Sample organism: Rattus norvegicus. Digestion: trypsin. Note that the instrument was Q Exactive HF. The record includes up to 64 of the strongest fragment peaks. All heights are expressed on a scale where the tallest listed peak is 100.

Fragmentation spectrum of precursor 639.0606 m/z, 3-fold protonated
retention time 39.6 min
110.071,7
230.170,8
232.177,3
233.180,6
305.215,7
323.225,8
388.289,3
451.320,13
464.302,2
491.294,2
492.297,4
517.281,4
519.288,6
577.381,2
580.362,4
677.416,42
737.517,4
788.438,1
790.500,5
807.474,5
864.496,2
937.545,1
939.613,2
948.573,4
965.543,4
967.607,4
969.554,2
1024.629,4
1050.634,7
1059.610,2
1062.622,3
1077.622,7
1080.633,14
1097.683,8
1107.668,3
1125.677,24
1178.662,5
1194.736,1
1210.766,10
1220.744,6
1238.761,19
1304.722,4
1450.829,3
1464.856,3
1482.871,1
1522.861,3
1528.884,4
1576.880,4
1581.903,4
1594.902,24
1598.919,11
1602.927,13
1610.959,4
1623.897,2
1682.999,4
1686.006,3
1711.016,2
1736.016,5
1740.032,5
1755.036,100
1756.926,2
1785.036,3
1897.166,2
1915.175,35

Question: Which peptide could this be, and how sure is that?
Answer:
1. [+304.2071]-K[+304.2071]TEGTLPEK[+304.2071] - 99%

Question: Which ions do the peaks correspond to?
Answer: {"y_3": 677.416, "prec": 1915.175, "b_5": 1125.677, "b_6": 1238.761, "y_1": 451.320, "a_6": 1210.766, "a_5": 1097.683, "y_7": 1077.622, "intact tag": 305.215, "b_6-H2O": 1220.744, "y_4": 790.500, "y_8": 1178.662, "b_1": 737.517, "y_2": 580.362, "b_4": 1024.629, "y_6": 948.573, "b_3": 967.607, "b_5-H2O": 1107.668, "b_8": 1464.856, "y_7-H2O": 1059.610, "a_3": 939.613}

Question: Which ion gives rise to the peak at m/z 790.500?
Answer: At m/z 790.500 the ion is y_4, which denotes the last 4 residues (LPEK), charge 1+.

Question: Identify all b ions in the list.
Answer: b1, b3, b4, b5, b6 and b8.